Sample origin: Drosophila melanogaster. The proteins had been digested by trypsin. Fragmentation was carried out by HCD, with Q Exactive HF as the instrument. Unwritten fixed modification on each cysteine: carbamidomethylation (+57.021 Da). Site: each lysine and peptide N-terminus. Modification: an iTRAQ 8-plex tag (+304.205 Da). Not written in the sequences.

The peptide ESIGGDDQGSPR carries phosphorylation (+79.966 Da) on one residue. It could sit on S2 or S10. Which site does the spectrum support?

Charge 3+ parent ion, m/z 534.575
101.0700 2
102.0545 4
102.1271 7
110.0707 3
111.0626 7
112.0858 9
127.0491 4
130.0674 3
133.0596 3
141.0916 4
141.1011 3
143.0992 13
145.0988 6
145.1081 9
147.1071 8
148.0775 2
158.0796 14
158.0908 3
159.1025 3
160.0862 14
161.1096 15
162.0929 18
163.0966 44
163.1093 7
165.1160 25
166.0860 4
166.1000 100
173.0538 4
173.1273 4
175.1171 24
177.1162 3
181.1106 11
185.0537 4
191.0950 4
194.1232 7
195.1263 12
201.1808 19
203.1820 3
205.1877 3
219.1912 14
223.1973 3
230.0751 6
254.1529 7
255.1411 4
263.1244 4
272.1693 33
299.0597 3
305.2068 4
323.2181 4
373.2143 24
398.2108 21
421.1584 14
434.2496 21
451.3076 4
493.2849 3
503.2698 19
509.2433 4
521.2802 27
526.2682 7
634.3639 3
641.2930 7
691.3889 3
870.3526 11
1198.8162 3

The site is S10, that is, ESIGGDDQGS(+79.97)PR. ion(s): b2 at 521.2802, b3 at 634.3639 and b4 at 691.3889 | fits: S10 | does not fit: S2.

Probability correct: 99%
Matched peaks:
- 101.0700: Q immonium
- 102.0545: E immonium
- 112.0858: R-NH3 immonium
- 158.0908: y1-NH3
- 175.1171: y1
- 230.0751: int. GGD
- 255.1411: y2-NH3
- 272.1693: y2
- 305.2068: whole tag
- 398.2108: y4-H3PO4
- 421.1584: y3-H2O
- 434.2496: b1
- 493.2849: a2
- 503.2698: b2-H2O
- 521.2802: b2
- 526.2682: y5-H3PO4
- 634.3639: b3
- 641.2930: y6-H3PO4
- 691.3889: b4
- 870.3526: y9-H3PO4